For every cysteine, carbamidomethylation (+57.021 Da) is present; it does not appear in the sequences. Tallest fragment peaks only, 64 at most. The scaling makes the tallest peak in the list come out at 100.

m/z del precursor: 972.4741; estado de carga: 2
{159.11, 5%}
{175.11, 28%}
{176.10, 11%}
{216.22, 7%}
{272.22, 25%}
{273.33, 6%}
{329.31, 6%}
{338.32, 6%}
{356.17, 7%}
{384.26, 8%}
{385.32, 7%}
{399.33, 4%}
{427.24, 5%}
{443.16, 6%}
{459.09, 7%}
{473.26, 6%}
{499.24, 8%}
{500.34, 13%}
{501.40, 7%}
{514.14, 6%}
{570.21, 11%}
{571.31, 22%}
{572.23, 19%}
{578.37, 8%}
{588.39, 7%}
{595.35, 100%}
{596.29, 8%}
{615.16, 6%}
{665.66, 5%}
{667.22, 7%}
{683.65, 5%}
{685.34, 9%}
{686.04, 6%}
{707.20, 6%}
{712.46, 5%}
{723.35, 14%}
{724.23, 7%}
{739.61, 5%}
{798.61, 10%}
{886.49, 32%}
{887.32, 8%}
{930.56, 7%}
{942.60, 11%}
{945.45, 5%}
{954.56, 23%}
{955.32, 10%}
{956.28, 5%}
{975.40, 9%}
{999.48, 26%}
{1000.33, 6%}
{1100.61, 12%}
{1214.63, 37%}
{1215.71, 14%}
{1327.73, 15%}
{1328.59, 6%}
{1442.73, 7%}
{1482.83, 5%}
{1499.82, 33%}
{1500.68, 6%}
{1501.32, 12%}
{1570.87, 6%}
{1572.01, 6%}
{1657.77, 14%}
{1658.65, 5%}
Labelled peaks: {"175.11": "y1 +R", "272.22": "y2 +P", "595.35": "y5 +PPE", "723.35": "y6 +Q", "886.49": "y7 +Y", "999.48": "y8 +I", "1100.61": "y9 +T", "1214.63": "y10 +N", "1327.73": "y11 +I", "1442.73": "y12 +D", "1499.82": "y13 +G", "1570.87": "y14 +A", "1657.77": "y15 +S", "159.11": "b2 +AS", "945.45": "b10", "384.26": "y3-NH3", "578.37": "y5-NH3", "1482.83": "y13-NH3", "356.17": "b4-H2O", "427.24": "b5-H2O", "712.46": "b8-H2O", "596.29": "y5 M+1", "724.23": "y6 M+1", "887.32": "y7 M+1", "1000.33": "y8 M+1", "1215.71": "y10 M+1", "1328.59": "y11 M+1", "1500.68": "y13 M+1", "1572.01": "y14 M+1", "1658.65": "y15 M+1"}
Likeliest peptide: ASQSAGDINTIYQPPEPR, probability 99%
Elemental formula: C83H130N24O30
Monoisotopic mass: 1942.9385 Da
Precursor error: -2.5 ppm
Intensity explained: 61%
Cleavages seen: 14 of 17
Observed mass: 1942.934 Da

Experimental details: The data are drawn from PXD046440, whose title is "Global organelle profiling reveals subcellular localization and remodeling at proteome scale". The study covers Homo sapiens and Human coronavirus OC43. The study maps the subcellular location of human proteins by immuno-capture of organelles and subcellular structures from HEK293 cells carrying CRISPR-introduced endogenous tags, followed by mass spectrometry. It also profiles how protein localization changes after infection with coronavirus OC43. A centrifugation-based nuclear/organelle/cytosol fractionation complements the immunoprecipitations. Recorded for this sample: strain: HEK293; material: cells. Protease used: trypsin. The fragmentation method was HCD, and the measurements were made on Orbitrap Fusion Lumos. Expect fragment mass errors of up to 0.5 m/z.